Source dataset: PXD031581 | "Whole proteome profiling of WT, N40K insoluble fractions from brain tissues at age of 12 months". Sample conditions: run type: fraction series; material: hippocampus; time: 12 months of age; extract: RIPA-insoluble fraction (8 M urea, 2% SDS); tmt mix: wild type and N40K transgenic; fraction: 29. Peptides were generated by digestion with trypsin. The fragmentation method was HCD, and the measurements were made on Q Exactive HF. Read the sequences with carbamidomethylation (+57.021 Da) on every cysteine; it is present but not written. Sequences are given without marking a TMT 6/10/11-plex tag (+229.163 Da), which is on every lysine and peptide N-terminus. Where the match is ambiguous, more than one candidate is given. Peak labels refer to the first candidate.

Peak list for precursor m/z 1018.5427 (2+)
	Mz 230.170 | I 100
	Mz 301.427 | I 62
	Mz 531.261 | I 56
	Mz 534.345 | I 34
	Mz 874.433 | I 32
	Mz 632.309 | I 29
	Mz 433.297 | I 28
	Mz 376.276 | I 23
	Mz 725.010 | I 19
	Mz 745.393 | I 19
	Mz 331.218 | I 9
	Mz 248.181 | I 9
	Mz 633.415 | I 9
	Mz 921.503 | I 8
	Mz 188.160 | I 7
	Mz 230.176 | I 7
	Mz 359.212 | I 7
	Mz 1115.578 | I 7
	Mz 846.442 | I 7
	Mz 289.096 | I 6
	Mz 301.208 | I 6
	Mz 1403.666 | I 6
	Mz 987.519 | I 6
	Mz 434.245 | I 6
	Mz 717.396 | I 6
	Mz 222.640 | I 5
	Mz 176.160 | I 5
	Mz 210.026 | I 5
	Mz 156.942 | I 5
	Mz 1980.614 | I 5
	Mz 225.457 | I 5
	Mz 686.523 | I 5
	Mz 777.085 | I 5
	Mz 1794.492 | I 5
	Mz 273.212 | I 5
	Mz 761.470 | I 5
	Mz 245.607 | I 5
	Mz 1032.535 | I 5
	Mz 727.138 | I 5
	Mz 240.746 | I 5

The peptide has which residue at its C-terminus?
Lysine (K).

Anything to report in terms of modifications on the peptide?
No modification to report.

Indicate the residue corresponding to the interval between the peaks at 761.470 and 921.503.
Delta = 160.033; match: cysteine (C) with carbamidomethylation (residue mass 160.031).

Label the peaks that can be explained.
- y1, 376.28
- y2, 433.30
- y3, 534.35
- y4, 633.42
- y5, 761.47
- y6, 921.50
- b1, 359.21
- b3, 531.26
- b4, 632.31
- b5, 745.39
- b6, 874.43
- b7, 987.52
- b8, 1115.58
- b10, 1403.67
- y7-17, 1032.54
- a1, 331.22
- a5, 717.40
- a6, 846.44
- internal-QC, 289.10
- intact tag, 230.17

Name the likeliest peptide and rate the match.
EGDTIELQCQVTGK - firm, 99%

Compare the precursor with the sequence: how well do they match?
Computed m/z 1018.5404, giving +2.3 ppm error.

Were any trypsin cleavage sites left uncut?
The peptide contains none.